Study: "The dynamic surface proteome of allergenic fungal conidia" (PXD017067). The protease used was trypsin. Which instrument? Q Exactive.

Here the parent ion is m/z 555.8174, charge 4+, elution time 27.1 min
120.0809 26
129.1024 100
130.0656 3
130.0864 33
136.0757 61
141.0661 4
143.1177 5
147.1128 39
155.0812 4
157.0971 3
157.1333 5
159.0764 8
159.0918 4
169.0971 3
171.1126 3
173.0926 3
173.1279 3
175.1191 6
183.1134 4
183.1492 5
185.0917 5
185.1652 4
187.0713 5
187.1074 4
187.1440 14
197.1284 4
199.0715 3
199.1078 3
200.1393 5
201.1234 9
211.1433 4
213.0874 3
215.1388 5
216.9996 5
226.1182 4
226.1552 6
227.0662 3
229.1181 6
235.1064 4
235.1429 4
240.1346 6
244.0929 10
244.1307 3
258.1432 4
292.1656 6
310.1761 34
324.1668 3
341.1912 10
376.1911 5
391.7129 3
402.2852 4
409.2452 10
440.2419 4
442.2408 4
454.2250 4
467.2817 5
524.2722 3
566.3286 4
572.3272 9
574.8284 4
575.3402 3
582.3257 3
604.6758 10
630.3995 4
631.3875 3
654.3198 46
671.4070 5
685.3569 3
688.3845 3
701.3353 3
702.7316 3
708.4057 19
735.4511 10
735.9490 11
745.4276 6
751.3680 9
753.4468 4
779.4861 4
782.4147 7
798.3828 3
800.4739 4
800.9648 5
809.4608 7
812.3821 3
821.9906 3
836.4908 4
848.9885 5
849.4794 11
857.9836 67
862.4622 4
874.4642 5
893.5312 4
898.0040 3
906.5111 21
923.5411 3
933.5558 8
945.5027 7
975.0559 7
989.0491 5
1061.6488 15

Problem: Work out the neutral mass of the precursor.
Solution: Mass (neutral) 2219.240 Da, computed as (m/z − 1.00728) × 4.

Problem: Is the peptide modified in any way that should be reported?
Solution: None.

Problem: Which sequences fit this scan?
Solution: PPSRPTDKPLRLPLQDVYK
Assignment confidence: 0.99
Could also be: n/a

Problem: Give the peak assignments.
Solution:
| m/z | ion |
|---|---|
| 129.10 | y_1-H2O |
| 130.09 | y_1-NH3 |
| 136.08 | Y immonium |
| 147.11 | y_1 |
| 292.17 | y_2-H2O |
| 310.18 | y_2 |
| 341.19 | int. PSR |
| 376.19 | b_7++ |
| 409.25 | y_3 |
| 440.24 | b_8++ |
| 442.24 | int. SRPT |
| 524.27 | y_4 |
| 566.33 | y_9++ |
| 604.68 | b_16+++ |
| 654.32 | int. PSRPTD |
| 708.41 | y_18+++ |
| 735.45 | y_12++ |
| 735.95 | y_12++ isotope |
| 751.37 | b_7 |
| 848.99 | b_15++ |
| 862.46 | y_7 |
| 898.00 | b_16-NH3++ |
| 906.51 | b_16++ |